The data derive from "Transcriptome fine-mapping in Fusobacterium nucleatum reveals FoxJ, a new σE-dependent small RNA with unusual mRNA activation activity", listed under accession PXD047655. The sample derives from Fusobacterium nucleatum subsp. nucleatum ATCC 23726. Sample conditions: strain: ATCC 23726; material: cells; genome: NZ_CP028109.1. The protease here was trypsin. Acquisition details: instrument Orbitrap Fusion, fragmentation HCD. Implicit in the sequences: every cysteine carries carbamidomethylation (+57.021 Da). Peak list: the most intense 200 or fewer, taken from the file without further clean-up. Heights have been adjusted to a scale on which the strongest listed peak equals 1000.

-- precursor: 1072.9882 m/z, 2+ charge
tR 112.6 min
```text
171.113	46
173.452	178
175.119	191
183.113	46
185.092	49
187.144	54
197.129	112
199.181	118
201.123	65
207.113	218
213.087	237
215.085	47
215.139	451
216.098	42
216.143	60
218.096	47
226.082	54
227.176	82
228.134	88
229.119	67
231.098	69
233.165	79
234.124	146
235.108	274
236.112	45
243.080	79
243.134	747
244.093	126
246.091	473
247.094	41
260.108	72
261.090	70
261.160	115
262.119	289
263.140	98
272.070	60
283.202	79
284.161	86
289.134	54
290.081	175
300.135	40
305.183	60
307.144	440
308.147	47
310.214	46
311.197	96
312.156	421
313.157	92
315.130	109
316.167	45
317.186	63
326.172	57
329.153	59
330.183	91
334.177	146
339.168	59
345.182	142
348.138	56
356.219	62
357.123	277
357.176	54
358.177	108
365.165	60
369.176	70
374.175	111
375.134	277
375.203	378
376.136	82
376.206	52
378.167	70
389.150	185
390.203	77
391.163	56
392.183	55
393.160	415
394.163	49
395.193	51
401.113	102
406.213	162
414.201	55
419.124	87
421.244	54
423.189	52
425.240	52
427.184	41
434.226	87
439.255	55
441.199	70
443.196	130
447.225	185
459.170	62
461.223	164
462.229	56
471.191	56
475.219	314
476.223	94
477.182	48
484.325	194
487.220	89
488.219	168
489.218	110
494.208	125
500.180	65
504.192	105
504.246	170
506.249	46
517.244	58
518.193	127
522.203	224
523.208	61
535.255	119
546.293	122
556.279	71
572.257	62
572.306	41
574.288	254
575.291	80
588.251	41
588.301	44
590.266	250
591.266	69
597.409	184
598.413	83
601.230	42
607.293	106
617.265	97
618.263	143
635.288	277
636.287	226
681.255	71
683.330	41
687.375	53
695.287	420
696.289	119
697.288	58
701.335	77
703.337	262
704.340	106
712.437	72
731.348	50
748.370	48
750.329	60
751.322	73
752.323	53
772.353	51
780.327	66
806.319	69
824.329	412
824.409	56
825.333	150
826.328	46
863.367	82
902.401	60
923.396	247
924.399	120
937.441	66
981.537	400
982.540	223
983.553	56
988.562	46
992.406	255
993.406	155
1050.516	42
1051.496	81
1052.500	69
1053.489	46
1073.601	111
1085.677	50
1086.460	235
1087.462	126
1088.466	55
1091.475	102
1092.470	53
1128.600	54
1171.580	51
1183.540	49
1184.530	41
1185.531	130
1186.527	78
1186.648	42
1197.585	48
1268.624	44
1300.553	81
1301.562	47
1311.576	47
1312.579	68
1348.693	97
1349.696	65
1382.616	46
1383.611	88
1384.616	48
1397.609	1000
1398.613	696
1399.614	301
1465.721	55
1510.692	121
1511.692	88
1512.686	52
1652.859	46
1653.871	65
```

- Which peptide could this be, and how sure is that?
  IEMNFLPDVYVECEVCK 0.99

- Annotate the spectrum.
  215.139  a2
216.143  a2 isotope
243.134  b2
289.134  y2-H2O
307.144  y2
308.147  y2 isotope
312.156  int PDV
313.157  int PDV isotope
326.172  int LPD
357.123  int EMN-H2O
374.175  b3
375.134  int EMN
375.203  int NFL
376.136  int EMN isotope
376.206  int NFL isotope
378.167  int DVY
389.150  int VEC
392.183  int YVE
393.160  int MNF
394.163  int MNF isotope
401.113  int ECE-H2O
406.213  y3
419.124  int ECE
425.240  int LPDV
471.191  b4-NH3
475.219  int PDVY
476.223  int PDVY isotope
488.219  b4
489.218  b4 isotope
517.244  y4-H2O
518.193  int VECE
522.203  int EMNF
523.208  int EMNF isotope
535.255  y4
574.288  int PDVYV
575.291  int PDVYV isotope
607.293  a5
618.263  b5-NH3
635.288  b5
636.287  b5 isotope
695.287  y5
696.289  y5 isotope
697.288  y5 2nd isotope
731.348  b6-NH3
748.370  b6
806.319  y6-H2O
824.329  y6
825.333  y6 isotope
923.396  y7
924.399  y7 isotope
1086.460  y8
1087.462  y8 isotope
1088.466  y8 2nd isotope
1185.531  y9
1186.527  y9 isotope
1300.553  y10
1301.562  y10 isotope
1397.609  y11
1398.613  y11 isotope
1399.614  y11 2nd isotope
1510.692  y12
1511.692  y12 isotope
1512.686  y12 2nd isotope

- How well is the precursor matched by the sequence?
  The calculated m/z is 1072.9887, so the error is -0.5 ppm.

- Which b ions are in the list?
  b2, b3, b4, b5 and b6.

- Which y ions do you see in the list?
  y2, y3, y4, y5, y6, y7, y8, y9, y10, y11 and y12.